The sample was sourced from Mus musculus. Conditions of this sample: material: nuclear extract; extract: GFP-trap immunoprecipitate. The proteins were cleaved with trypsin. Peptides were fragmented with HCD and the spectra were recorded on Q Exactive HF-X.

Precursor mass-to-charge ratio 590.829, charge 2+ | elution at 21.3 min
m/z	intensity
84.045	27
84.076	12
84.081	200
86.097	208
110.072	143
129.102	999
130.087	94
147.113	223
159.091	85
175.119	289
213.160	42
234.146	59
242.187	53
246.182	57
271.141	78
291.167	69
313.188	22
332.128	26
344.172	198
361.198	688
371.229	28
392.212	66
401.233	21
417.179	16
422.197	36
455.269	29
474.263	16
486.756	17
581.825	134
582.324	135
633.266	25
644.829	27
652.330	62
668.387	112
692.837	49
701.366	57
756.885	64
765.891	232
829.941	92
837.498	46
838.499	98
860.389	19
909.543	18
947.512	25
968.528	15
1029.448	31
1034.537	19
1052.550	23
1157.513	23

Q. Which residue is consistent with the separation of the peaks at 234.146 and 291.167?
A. The residue matching the gap of 57.021 is glycine (G), residue mass 57.021.

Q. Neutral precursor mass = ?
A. 1179.643 Da, i.e. (m/z − 1.00728) × 2.

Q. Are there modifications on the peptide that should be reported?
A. Modifications to report: none.

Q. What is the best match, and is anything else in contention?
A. RMLKPYTGSK
Probability: 99%

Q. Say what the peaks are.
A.
129.102 y(1)-H2O
147.113 y(1)
86.097 imm. L/I
84.081 imm. K-NH3
582.324 p-NH3++
581.825 p-H2O++
130.087 y(1)-NH3
291.167 y(3)
392.212 y(4)
652.330 y(6)
234.146 y(2)
947.512 b(8)
401.233 b(3)
1034.537 b(9)
474.263 b(8)++

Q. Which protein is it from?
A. DNA mismatch repair protein Msh6 (Msh6, P54276), residues 146 to 155.

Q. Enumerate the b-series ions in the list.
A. b3, b8 and b9.

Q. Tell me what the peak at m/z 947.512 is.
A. The annotation at m/z 947.512 is b(8), which stands for the first 8 residues (RMLKPYTG), charge 1+.